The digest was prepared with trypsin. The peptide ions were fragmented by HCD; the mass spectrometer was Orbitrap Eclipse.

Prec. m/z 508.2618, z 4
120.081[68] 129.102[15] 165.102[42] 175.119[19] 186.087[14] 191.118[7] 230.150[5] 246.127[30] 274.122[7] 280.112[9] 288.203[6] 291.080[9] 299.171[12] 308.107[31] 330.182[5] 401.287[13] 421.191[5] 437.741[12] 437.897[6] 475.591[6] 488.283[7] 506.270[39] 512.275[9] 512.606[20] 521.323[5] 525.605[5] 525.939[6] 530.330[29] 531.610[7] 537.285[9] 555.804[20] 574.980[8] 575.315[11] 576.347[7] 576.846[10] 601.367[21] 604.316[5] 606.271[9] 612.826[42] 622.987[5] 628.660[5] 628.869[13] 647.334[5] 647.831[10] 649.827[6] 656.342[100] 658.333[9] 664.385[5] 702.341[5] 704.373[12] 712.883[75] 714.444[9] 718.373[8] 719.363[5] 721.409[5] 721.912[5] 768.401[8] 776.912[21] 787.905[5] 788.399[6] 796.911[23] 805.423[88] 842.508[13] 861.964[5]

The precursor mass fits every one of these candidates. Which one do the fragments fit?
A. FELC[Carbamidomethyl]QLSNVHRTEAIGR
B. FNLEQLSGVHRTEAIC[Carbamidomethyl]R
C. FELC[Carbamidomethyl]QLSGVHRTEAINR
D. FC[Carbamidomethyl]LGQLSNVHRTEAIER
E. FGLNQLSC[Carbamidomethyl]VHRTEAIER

D fits best. Matched b and y fragment ions: 1 for A, 1 for B, 1 for C, 19 for D and 6 for E.

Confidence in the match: firm, 99%
Peak identities:
175.119 → y1
488.283 → y4
718.373 → y6
437.741 → y7(2+)
506.270 → y8(2+)
555.804 → y9(2+)
612.826 → y10(2+)
656.342 → y11(2+)
437.897 → y11(3+)
712.883 → y12(2+)
475.591 → y12(3+)
776.912 → y13(2+)
805.423 → y14(2+)
537.285 → y14(3+)
861.964 → y15(2+)
574.980 → y15(3+)
308.107 → b2
421.191 → b3
606.271 → b5
604.316 → y10-17(2+)
647.334 → y11-18(2+)
704.373 → y12-17(2+)
768.401 → y13-17(2+)
796.911 → y14-17(2+)
647.831 → b11-18(2+)
280.112 → a2
186.087 → int(GQ)
246.127 → int(C[Carbamidomethyl]L-28)
274.122 → int(C[Carbamidomethyl]L)
299.171 → int(LGQ)
120.081 → imm. F
575.315 → y15(3+) M+1
Likely also present: TKQTENASQAKQLAELLR, charge 4, m/z 508.03; its peaks: b2 230.150, y2 288.203, y3 401.287, y4 530.330, y5 601.367, b6 702.341, y7 842.508